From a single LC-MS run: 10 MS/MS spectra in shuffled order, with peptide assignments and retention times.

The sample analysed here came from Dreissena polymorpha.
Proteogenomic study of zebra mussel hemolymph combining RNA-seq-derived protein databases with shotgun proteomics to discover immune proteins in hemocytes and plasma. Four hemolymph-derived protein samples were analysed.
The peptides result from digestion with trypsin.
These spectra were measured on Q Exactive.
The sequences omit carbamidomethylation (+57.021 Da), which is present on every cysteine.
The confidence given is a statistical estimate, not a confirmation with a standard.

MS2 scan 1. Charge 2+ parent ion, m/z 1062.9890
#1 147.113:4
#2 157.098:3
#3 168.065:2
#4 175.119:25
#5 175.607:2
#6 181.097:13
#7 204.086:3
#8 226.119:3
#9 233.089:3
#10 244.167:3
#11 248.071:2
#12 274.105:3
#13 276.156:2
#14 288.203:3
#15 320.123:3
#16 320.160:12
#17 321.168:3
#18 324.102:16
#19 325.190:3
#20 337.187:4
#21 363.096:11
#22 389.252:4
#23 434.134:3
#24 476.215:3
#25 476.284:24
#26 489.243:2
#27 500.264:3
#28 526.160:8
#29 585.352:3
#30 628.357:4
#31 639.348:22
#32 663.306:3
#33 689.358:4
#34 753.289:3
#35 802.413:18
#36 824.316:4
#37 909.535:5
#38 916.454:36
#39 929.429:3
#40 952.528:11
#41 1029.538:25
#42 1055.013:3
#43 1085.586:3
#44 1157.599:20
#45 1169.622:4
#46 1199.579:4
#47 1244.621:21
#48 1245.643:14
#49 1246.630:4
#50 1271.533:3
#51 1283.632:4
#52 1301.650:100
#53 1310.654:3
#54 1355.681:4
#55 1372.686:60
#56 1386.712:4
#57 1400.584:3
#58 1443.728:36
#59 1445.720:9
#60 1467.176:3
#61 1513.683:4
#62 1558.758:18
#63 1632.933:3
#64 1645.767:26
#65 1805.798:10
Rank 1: GVYCSDAAGSQINYYSTIR 99%
Assignments:
b2	157.098
y1	175.119
internal-CS	248.071
internal-SDA	274.105
y2	288.203
b3	320.160
internal-YC	324.102
internal-CSD	363.096
y3	389.252
internal-CSDA	434.134
y4	476.284
internal-YCSD	526.160
y5	639.348
b7	753.289
y6	802.413
b8	824.316
y7	916.454
y8	1029.538
y9	1157.599
y10	1244.621
y11-H2O	1283.632
y11	1301.650
y12	1372.686
y13	1443.728
y14	1558.758
y15	1645.767
y16	1805.798
Recorded at 58.8 min

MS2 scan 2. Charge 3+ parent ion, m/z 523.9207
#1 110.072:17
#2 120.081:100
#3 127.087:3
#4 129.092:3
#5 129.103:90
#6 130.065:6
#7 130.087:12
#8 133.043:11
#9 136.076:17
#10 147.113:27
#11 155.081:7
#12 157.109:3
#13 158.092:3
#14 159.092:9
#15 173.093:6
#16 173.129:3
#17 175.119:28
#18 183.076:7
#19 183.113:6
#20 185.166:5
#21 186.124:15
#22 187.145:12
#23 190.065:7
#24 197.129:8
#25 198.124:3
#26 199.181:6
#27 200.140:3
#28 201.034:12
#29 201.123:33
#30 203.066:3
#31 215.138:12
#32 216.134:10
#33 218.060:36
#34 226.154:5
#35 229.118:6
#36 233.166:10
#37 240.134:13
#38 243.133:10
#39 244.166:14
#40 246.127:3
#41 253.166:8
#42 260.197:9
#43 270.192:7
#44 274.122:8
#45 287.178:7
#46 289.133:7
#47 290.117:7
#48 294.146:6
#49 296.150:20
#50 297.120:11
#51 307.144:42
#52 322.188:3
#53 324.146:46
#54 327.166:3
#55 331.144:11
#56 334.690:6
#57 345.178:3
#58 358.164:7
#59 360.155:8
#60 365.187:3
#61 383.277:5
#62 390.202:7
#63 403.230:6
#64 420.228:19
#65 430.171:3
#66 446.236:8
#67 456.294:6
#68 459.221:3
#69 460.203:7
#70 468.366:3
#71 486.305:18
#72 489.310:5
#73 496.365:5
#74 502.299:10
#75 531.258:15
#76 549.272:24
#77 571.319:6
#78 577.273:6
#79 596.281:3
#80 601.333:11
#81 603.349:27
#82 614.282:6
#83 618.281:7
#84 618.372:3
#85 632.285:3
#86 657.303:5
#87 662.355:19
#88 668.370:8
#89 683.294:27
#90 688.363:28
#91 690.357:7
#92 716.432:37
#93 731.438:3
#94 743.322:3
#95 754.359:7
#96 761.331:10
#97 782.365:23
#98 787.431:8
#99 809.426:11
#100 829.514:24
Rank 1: SKEDATEFLEICK 99%
Assignments:
immonium F	120.081
y1-H2O	129.103
y1-NH3	130.087
immonium C(cam)	133.043
y1	147.113
b3++	173.093
b2-H2O	198.124
b2	216.134
y2-H2O	289.133
y2-NH3	290.117
y2	307.144
b3-H2O	327.166
b3	345.178
internal-EFL	390.202
y3	420.228
b4	460.203
y4-H2O	531.258
y4	549.272
b6-H2O	614.282
b6	632.285
y5	662.355
b7-H2O	743.322
b7	761.331
y6	809.426
Another precursor seems to contribute: GCILTVVER [z=2] - y1 175.119, b2 218.060, b3 331.144, y3 403.230, y4 502.299, y5 603.349, y6 716.432, y7 829.514
Recorded at 53.5 min

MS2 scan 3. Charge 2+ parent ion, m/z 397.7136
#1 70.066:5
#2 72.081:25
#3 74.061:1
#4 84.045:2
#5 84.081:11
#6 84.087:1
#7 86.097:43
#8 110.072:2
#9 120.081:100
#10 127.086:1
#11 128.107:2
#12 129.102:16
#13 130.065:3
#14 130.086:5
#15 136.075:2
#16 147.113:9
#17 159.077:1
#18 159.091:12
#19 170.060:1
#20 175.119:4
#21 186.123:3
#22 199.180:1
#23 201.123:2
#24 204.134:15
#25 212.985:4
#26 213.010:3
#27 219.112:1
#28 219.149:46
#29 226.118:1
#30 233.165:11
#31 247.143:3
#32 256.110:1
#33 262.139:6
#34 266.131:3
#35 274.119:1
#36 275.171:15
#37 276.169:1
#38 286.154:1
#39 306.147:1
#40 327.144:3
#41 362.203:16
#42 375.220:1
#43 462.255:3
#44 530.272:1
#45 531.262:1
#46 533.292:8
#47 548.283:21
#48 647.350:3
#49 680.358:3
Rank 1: FVWSAGK 99%
Assignments:
immonium V	72.081
immonium K-NH3	84.081
immonium F	120.081
y1-H2O	129.102
y1-NH3	130.086
y1	147.113
internal-SA	159.077
immonium W	159.091
y2-H2O	186.123
y2	204.134
a2	219.149
b2	247.143
internal-WS-H2O	256.110
y5-NH3++	266.131
internal-WS	274.119
y3	275.171
internal-VW	286.154
y4	362.203
y5-H2O	530.272
y5	548.283
y6	647.350
Recorded at 44.8 min

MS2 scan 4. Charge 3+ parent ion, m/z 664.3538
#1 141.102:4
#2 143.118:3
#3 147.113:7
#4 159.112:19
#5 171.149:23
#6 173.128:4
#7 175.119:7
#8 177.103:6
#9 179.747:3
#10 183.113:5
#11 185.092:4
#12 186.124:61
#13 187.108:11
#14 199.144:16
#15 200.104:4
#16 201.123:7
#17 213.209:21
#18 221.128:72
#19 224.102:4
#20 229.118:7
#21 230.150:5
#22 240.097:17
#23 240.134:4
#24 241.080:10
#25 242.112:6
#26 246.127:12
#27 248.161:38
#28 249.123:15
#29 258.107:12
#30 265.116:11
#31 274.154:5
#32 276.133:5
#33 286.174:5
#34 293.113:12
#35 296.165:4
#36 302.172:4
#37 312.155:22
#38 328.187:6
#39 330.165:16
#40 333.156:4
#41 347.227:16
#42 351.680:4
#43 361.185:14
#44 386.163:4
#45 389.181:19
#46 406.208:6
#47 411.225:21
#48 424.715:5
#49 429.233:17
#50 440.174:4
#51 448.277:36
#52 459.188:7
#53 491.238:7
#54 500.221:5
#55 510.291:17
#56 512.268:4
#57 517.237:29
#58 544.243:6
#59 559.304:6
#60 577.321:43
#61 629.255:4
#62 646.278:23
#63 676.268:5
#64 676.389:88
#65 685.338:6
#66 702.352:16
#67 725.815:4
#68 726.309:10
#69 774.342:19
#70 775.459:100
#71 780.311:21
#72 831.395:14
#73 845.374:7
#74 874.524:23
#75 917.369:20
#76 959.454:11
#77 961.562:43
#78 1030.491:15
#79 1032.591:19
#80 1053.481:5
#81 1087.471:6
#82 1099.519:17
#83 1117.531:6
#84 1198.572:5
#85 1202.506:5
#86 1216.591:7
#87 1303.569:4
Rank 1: GKPSGFQEQASVVVETVTK 99%
Assignments:
y1	147.113
internal-SV-CO	159.112
internal-VV-CO	171.149
internal-TV-CO	173.128
internal-TV-H2O	183.113
internal-PS	185.092
b2	186.124
internal-SV	187.108
internal-VV	199.144
internal-QA	200.104
internal-TV	201.123
internal-PSG-H2O	224.102
internal-VE	229.118
y2-H2O	230.150
internal-QE-H2O	240.097
internal-PSG	242.112
y2	248.161
internal-QE	258.107
internal-FQ	276.133
internal-SVV	286.174
internal-TVT	302.172
internal-VET-H2O	312.155
internal-VVE	328.187
internal-VET	330.165
internal-GFQ	333.156
y3	347.227
b7++	351.680
internal-PSGF	389.181
internal-VVET	429.233
y4	448.277
internal-PSGFQ	517.237
y5-H2O	559.304
y5	577.321
internal-PSGFQE	646.278
y6	676.389
b7-NH3	685.338
b7	702.352
y7	775.459
b8	831.395
y8	874.524
b9	959.454
y9	961.562
b10	1030.491
y10	1032.591
b11-H2O	1099.519
b11	1117.531
b12-H2O	1198.572
b12	1216.591
Another precursor seems to contribute: TFYEFTDGLHCEGGAMR [z=3] - y1 175.119, b2 249.123, y5 491.238, y7 780.311, y8 917.369, y10 1087.471, y11 1202.506
Recorded at 59.3 min

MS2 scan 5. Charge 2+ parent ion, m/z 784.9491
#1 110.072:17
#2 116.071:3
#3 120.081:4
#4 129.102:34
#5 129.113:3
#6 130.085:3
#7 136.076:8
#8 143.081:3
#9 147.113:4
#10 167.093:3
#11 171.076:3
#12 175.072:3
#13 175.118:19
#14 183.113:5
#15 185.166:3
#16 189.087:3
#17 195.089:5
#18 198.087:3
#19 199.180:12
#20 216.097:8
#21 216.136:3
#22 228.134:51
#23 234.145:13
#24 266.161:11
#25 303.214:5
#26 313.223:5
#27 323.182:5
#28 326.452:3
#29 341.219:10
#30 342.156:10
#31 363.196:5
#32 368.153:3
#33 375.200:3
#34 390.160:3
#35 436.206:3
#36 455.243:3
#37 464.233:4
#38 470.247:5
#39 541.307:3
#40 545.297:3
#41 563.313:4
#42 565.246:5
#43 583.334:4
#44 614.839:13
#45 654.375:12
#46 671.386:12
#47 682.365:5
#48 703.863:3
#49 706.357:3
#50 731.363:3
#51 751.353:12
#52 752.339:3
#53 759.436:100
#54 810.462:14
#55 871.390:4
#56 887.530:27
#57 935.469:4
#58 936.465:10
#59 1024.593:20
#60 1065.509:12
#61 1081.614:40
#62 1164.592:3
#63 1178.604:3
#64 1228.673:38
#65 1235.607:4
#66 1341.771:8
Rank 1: GAVIFGHKPVSITSR 99%
Assignments:
immonium H	110.072
immonium F	120.081
immonium R	129.113
internal-GH-CO	167.093
internal-TS-H2O	171.076
y1	175.118
internal-TS	189.087
internal-GH	195.089
b3	228.134
internal-HK	266.161
a4	313.223
internal-GHK	323.182
b4	341.219
internal-FGH	342.156
y3	363.196
internal-IFGH	455.243
internal-FGHK	470.247
y10++	541.307
b6	545.297
y5	563.313
y11++	614.839
b13++	654.375
y12++	671.386
b7	682.365
y7	759.436
b8	810.462
y8	887.530
y9	1024.593
y10	1081.614
y11	1228.673
y12	1341.771
Recorded at 37.5 min

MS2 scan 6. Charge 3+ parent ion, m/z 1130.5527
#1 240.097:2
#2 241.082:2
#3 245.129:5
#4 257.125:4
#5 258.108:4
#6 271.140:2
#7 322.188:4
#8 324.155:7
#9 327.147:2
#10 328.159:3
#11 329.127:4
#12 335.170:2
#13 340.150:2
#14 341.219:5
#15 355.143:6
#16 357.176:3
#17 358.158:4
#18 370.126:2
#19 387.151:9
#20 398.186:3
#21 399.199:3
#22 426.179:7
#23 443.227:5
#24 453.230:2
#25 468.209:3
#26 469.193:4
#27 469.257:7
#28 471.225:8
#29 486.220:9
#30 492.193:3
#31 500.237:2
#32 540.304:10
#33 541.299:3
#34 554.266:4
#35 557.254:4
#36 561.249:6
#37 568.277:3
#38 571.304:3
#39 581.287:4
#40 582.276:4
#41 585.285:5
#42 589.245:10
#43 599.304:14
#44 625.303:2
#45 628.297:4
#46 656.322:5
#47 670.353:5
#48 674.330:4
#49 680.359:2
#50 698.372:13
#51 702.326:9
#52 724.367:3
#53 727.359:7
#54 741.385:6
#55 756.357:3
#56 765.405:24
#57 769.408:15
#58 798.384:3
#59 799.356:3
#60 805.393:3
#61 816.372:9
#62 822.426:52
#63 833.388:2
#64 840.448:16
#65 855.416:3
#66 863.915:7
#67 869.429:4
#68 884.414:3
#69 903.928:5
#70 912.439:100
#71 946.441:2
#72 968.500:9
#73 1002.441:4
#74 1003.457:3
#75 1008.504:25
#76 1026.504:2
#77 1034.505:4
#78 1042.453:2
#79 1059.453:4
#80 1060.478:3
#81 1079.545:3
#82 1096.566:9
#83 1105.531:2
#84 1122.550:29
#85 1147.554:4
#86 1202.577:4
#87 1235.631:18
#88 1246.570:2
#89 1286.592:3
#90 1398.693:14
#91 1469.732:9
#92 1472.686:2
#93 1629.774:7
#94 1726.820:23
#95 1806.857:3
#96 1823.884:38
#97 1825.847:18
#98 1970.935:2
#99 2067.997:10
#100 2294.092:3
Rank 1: IVQEEVAAQQPEPFPPCAYLNWGPGAAFFR 99%
Assignments:
internal-QE-H2O	240.097
internal-PF	245.129
internal-QQ	257.125
internal-QE	258.108
internal-AAQ	271.140
y2	322.188
internal-PEP	324.155
internal-AQQ	328.159
internal-PCA	329.127
internal-EEV-H2O	340.150
b3	341.219
internal-PPC	355.143
internal-VQE	357.176
internal-EEV	358.158
internal-QEE	387.151
internal-AAQQ	399.199
internal-PPCA	426.179
b4-NH3	453.230
y3	469.257
internal-PEPF	471.225
internal-VQEE	486.220
internal-PCAY	492.193
internal-PEPFP	568.277
b5-H2O	581.287
b5-NH3	582.276
internal-PPCAY	589.245
b5	599.304
b6-H2O	680.359
b6	698.372
internal-PPCAYL	702.326
y7	765.405
b7	769.408
y8-NH3	805.393
y8	822.426
b8	840.448
y15++	863.915
y16-NH3++	903.928
y16++	912.439
b9	968.500
y9	1008.504
y18++	1034.505
b10-NH3	1079.545
b10	1096.566
y10-NH3	1105.531
y10	1122.550
y20++	1147.554
y21-H2O++	1202.577
y11	1235.631
y12	1398.693
y13	1469.732
y14	1629.774
y15	1726.820
y16-NH3	1806.857
y16	1823.884
y17	1970.935
y18	2067.997
y20	2294.092
Recorded at 86.8 min

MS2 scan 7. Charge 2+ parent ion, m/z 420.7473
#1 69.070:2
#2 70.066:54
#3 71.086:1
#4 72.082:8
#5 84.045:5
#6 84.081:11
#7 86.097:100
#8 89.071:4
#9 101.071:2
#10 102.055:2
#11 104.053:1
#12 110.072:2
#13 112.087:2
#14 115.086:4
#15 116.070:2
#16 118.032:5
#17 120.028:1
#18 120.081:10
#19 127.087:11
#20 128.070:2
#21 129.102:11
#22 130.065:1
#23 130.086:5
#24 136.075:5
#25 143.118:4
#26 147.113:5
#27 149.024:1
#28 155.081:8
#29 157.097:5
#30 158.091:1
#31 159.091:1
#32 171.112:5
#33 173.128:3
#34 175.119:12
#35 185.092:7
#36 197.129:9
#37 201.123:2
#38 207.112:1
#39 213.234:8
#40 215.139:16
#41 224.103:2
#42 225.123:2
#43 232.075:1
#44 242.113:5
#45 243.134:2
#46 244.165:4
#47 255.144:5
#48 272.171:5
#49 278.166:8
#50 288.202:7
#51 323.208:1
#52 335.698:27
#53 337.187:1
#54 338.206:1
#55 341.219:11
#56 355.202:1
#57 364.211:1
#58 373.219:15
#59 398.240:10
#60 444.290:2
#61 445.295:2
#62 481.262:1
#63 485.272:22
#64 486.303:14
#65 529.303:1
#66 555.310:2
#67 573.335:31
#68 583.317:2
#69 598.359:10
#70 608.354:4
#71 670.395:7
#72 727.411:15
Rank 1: IGPSITPR 90%
Assignments:
immonium P	70.066
immonium L/I	86.097
immonium R-NH3	112.087
internal-GP-CO	127.087
a2	143.118
internal-GP	155.081
internal-PS-CO	157.097
y1-NH3	158.091
b2	171.112
internal-SI-CO	173.128
y1	175.119
internal-PS	185.092
internal-IT-H2O	197.129
internal-SI	201.123
internal-IT	215.139
internal-GPS-H2O	224.103
internal-GPS	242.113
y2-NH3	255.144
y2	272.171
y5-H2O++	278.166
y6++	335.698
b4-H2O	337.187
b4	355.202
y7++	364.211
y3	373.219
y4	486.303
y5	573.335
y6	670.395
y7	727.411
Recorded at 35.1 min

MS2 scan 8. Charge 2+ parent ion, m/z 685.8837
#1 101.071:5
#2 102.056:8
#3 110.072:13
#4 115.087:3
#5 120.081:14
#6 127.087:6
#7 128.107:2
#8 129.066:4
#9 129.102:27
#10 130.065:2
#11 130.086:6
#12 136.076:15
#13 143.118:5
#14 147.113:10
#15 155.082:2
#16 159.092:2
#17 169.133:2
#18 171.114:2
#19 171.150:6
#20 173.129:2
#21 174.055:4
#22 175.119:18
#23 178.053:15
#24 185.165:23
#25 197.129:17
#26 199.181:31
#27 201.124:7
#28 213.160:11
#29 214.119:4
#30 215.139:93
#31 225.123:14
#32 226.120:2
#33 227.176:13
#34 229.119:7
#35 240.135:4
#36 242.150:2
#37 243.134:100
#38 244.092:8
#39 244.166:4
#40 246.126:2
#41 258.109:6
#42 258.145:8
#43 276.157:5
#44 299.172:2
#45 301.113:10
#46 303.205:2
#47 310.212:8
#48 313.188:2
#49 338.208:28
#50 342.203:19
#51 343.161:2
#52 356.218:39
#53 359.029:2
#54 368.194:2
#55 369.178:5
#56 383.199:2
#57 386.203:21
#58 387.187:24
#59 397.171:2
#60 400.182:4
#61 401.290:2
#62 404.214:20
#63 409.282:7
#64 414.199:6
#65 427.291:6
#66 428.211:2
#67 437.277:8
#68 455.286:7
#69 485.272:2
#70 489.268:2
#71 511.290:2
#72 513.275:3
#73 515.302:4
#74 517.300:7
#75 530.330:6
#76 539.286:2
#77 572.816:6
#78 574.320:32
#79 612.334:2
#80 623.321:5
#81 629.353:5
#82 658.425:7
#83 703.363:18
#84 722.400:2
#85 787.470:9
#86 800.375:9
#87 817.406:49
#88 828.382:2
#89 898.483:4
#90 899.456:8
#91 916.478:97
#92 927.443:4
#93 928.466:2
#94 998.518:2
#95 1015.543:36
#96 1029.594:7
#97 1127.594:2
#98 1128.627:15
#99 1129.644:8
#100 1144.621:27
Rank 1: ELLVVNEGIQEK 90%
Assignments:
immonium Q	101.071
a1	102.056
y1-H2O	129.102
y1-NH3	130.086
internal-GI-CO	143.118
y1	147.113
internal-GI	171.114
internal-LV-CO	185.165
internal-LL-CO	199.181
internal-LV	213.160
internal-VN	214.119
a2	215.139
b2-H2O	225.123
internal-LL	227.176
internal-IQ	242.150
b2	243.134
internal-NE	244.092
internal-QE	258.109
y2-H2O	258.145
y2	276.157
internal-GIQ	299.172
internal-NEG	301.113
internal-VVN	313.188
b3-H2O	338.208
internal-VNE	343.161
b3	356.218
y3-H2O	386.203
y3-NH3	387.187
internal-VNEG	400.182
y3	404.214
internal-NEGI	414.199
a4	427.291
internal-EGIQ	428.211
b4-H2O	437.277
b4	455.286
y4	517.300
y5	574.320
y6	703.363
y7-NH3	800.375
y7	817.406
y8-NH3	899.456
y8	916.478
y9-NH3	998.518
y9	1015.543
y10	1128.627
Recorded at 55.6 min

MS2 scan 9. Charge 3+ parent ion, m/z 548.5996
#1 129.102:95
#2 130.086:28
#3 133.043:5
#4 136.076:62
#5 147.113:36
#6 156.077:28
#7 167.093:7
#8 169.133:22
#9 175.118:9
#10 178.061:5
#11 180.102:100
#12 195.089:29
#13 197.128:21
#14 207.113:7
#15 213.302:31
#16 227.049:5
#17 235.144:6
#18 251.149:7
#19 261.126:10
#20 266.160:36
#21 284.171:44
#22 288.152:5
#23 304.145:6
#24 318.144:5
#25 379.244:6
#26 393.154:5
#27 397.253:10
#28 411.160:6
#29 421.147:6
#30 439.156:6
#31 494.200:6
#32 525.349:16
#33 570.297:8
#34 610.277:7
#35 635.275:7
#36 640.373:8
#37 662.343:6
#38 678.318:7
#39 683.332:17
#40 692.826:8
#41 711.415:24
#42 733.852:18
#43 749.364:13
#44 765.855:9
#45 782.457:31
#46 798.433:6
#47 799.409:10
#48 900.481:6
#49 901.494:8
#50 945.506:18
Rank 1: LM[Oxidation]EDGHYAADKIHK 99%
Assignments:
y1-H2O	129.102
y1-NH3	130.086
immonium Y	136.076
y1	147.113
b2-CH4SO	197.128
b2	261.126
y2-H2O	266.160
y2	284.171
y3-H2O	379.244
y3	397.253
internal-EDGH	439.156
y4	525.349
y10++	570.297
b6-CH4SO	635.275
y5	640.373
y12-H2O++	683.332
y6	711.415
y13-CH4SO++	733.852
y13++	765.855
y7	782.457
y8	945.506
Recorded at 19.2 min

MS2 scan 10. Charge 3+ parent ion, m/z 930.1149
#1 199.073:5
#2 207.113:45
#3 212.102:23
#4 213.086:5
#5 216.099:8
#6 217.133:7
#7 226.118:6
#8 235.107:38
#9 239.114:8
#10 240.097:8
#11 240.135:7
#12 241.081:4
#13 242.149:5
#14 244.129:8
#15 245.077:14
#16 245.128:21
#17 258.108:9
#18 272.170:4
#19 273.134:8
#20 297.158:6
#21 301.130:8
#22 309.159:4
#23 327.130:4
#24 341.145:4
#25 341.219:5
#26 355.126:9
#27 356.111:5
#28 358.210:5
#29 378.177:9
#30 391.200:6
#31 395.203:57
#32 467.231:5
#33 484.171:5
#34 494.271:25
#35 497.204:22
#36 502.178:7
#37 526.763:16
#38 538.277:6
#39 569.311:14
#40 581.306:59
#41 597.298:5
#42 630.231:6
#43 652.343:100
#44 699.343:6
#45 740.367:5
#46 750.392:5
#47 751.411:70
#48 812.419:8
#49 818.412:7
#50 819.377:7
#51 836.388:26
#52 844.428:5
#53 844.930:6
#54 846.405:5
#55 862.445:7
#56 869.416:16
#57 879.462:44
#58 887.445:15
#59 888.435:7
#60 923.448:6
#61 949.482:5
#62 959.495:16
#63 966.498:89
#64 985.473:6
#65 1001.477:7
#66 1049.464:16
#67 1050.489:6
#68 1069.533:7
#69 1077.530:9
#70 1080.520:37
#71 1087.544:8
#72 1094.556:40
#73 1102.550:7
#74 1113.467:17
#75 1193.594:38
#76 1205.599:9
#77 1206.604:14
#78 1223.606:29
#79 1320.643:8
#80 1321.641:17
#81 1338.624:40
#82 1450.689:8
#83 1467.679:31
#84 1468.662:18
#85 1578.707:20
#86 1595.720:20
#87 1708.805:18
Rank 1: YAFDKPNPFIQEDEQSQVASVGYR 99%
Assignments:
a2	207.113
internal-PN	212.102
internal-QS	216.099
internal-PF-CO	217.133
b2	235.107
internal-QE-H2O	240.097
internal-IQ	242.149
internal-DK	244.129
internal-ED	245.077
internal-PF	245.128
internal-QE	258.108
internal-PFI	358.210
y3-NH3	378.177
internal-FDK	391.200
y3	395.203
b8++	467.231
y4	494.271
b4	497.204
internal-QEDE	502.178
y5	581.306
b10++	597.298
y6	652.343
y7	751.411
b7-NH3	819.377
b7	836.388
y15-NH3++	846.405
y8-NH3	862.445
y8	879.462
y9-NH3	949.482
y9	966.498
y10-NH3	1077.530
b9	1080.520
y10	1094.556
b10	1193.594
y11-H2O	1205.599
y11	1223.606
y12-H2O	1320.643
b11	1321.641
y12	1338.624
b12	1450.689
y13	1467.679
y14-NH3	1578.707
y14	1595.720
y15	1708.805
Recorded at 65.3 min